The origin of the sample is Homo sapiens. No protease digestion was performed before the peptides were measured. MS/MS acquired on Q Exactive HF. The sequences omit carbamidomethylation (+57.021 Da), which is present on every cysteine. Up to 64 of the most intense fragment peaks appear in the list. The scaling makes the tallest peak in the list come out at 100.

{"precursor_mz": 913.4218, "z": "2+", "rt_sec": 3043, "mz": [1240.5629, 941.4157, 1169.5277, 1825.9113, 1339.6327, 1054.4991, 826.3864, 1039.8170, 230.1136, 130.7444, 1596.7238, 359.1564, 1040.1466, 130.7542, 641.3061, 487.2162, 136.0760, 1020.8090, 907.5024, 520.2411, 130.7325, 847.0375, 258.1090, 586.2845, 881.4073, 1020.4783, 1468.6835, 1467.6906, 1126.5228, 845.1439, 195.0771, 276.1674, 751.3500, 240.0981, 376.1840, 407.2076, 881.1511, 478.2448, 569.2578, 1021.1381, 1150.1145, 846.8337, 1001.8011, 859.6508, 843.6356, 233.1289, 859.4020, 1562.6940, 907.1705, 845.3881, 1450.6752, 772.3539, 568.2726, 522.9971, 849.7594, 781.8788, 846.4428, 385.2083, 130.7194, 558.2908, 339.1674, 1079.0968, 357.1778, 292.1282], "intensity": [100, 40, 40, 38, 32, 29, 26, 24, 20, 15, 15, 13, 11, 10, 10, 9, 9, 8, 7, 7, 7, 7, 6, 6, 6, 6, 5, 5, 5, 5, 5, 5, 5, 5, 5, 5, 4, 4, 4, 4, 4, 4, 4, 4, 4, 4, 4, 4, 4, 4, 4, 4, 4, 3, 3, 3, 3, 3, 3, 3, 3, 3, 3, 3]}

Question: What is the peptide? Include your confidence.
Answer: TQEQVADIDGQYAMTR
How sure: 99%

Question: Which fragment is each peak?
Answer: {"Y immonium": 136.0760, "b2": 230.1136, "int. QE-H2O": 240.0981, "int. QE": 258.1090, "y2": 276.1674, "int. QY": 292.1282, "int. EQV-H2O": 339.1674, "int. EQV": 357.1778, "b3": 359.1564, "y3": 407.2076, "y4": 478.2448, "b4": 487.2162, "a5": 558.2908, "b5-H2O": 568.2726, "b5-NH3": 569.2578, "b5": 586.2845, "y5": 641.3061, "y6-H2O": 751.3500, "b7": 772.3539, "y7": 826.3864, "y8": 941.4157, "y9": 1054.4991, "y10": 1169.5277, "y11": 1240.5629, "y12": 1339.6327, "y13-NH3": 1450.6752, "y13": 1467.6906, "y13 isotope": 1468.6835, "y14": 1596.7238}

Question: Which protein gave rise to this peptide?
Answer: Catenin beta-1 (CTNNB1, P35222), residues 75 to 90.

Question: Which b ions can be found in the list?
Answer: b2, b3, b4, b5 and b7.

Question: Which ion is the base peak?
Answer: Identity of m/z 1240.5629: y11 - the last 11 residues (ADIDGQYAMTR), charge 1+.